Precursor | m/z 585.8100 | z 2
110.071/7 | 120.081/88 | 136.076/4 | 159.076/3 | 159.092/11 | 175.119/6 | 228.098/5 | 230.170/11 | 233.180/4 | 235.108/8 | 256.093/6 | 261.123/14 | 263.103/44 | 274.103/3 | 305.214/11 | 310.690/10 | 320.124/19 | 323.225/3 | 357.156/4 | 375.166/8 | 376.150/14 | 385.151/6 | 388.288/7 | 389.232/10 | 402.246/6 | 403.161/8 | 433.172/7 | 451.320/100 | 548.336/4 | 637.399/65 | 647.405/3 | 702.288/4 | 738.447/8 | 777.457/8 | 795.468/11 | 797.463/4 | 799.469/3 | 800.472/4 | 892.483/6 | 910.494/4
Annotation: 120.08 -> immonium F | 159.08 -> int(GT) | 159.09 -> immonium W | 235.11 -> int(FD-CO) | 256.09 -> int(DGT-H2O) | 261.12 -> b2 | 263.10 -> int(FD) | 274.10 -> int(DGT) | 305.21 -> cleaved tag | 320.12 -> int(FDG) | 376.15 -> b3 | 389.23 -> y4-H2O 2+ | 433.17 -> b4 | 451.32 -> y1 | 637.40 -> y2 | 702.29 -> b6-H2O | 738.45 -> y3 | 777.46 -> y4-H2O | 795.47 -> y4 | 892.48 -> y5-H2O | 910.49 -> y5
ID: [Acetyl]-AFDGTWK[TMTpro]
Confidence: secure
Chemical formula: C49[13C]7H80N10[15N]2O15
Calculated monoisotopic mass: 1169.6042 Da
Share of listed intensity explained: 81%
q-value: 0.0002
Precursor neutral mass: 1169.605 Da
Stretches of unproven order: A1-F2

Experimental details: The sample was prepared from Mus musculus. A TMTpro 16-plex reference sample built from liver proteomes of eight genetically divergent mouse strains serves as a standard to measure reporter-ion interference, using peptides carrying strain-specific missense variants. The same mixed standard was injected in triplicate with three acquisition methods (high-resolution MS2, SPS-MS3, real-time-search MS3), each with and without FAIMS ion mobility. Recorded for this sample: material: liver; mixed channels: liver from 8 mouse strains (129S1/SvImJ, A/J, C57BL/6J, CAST/EiJ, NOD/ShiLtJ, NZO/HlLtJ, PWK/PhJ, WSB/EiJ). Proteolytic enzyme: trypsin. For these measurements the instrument was Orbitrap Eclipse and fragmentation was done by HCD.